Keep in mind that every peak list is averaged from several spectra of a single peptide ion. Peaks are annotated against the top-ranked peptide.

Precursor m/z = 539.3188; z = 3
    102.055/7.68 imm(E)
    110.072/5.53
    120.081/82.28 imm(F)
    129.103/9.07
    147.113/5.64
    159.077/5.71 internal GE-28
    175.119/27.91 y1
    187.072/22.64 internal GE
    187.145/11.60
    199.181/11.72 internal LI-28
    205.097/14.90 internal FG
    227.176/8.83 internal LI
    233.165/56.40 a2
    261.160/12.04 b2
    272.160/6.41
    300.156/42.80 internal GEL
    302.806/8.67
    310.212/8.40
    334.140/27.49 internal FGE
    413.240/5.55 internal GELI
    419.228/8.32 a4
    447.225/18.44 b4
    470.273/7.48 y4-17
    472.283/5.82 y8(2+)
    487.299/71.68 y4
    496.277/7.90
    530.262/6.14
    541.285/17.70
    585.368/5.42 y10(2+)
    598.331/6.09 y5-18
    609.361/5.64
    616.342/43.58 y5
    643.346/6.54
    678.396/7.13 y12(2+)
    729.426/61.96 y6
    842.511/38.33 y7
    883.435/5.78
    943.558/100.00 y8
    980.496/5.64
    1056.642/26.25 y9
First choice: IFGELITLIEPSKR [99%]
Calculated mass: 1614.9345 Da
Cleavages seen: 9 of 13
Stretches of unproven order: I1-F2, G3-E4, P11-K13

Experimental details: Organism of origin: Escherichia coli. Precursors were fragmented using HCD.